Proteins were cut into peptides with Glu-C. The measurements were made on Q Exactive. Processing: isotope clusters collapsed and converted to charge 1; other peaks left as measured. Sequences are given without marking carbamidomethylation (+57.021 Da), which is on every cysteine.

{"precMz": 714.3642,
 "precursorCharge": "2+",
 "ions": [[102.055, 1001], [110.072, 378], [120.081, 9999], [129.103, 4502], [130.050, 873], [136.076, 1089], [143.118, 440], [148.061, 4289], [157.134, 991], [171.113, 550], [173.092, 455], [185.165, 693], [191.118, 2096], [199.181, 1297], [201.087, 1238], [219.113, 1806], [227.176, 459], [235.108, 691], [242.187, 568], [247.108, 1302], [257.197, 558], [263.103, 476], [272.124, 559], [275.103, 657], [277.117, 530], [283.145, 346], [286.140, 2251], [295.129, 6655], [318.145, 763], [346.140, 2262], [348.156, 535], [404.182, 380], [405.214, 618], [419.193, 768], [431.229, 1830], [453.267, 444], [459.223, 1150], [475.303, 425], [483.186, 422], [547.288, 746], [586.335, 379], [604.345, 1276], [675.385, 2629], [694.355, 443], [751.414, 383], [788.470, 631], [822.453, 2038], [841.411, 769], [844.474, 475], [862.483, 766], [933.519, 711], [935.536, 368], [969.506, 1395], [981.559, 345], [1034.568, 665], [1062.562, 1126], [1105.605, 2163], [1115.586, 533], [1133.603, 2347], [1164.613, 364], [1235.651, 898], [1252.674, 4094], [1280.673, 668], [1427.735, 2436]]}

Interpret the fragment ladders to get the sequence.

From precursor m/z 714.3642 and charge 2+, the neutral mass comes to 1426.714 Da.

y series from the C-terminal end, starting value H2O + H+ (19.018):
y1 148.061: +129.043 = E
y2 295.129: +147.068 = F
y ion 841.411: +546.282 = an open gap
y ion 969.506: +128.095 = K
Last y ion to whole peptide (MH+): 458.22 = an open gap

b ions read from the N-terminal end; the starting point is a proton (1.007):
b ion 275.103: +274.096 = an open gap
b ion 346.140: +71.037 = A
b ion 459.223: +113.083 = L/I
b ion 862.483: +403.260 = an open gap
b ion 933.519: +71.036 = A
b ion 1062.562: +129.043 = E
b ion 1133.603: +71.041 = A
b ion 1280.673: +147.070 = F
Subtract the last b ion from the whole peptide (MH+, less water): 129.04 = E

Given the precursor mass, the b ion at 862.483 and the y ion at 841.411 break bonds that are 275.17 apart: possibly F + K

Reading, N- to C-terminus: (274.096 Da)ALK(275.17 Da)AEAFE (unresolved stretches are given as masses). Read L as L or I.

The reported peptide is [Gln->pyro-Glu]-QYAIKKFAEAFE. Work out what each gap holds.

274.096 Da is [Gln->pyro-Glu]-QY, whose residues add up to 274.095.
275.17 Da is KF, whose residues add up to 275.163.
The whole peptide comes to 1426.713 Da, against 1426.714 measured.

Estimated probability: 0.99
Annotation: 148.061 (y1), 295.129 (y2), 841.411 (y7), 969.506 (y8), 275.103 (b2), 346.140 (b3), 459.223 (b4), 862.483 (b7), 933.519 (b8), 1062.562 (b9), 1133.603 (b10), 1280.673 (b11), 130.050 (y1-18), 277.117 (y2-18), 348.156 (y3-18), 844.474 (b7-18), 1115.586 (b10-18), 247.108 (a2), 318.145 (a3), 431.229 (a4), 1034.568 (a9), 1105.605 (a10), 1252.674 (a11), 173.092 (internal AE-28), 191.118 (internal FA-28), 201.087 (internal AE), 219.113 (internal FA), 235.108 (internal YA), 242.187 (internal IK), 257.197 (internal KK), 272.124 (internal AEA), 419.193 (internal FAEA), 475.303 (internal KKFA), 102.055 (imm. E), 120.081 (imm. F), 136.076 (imm. Y)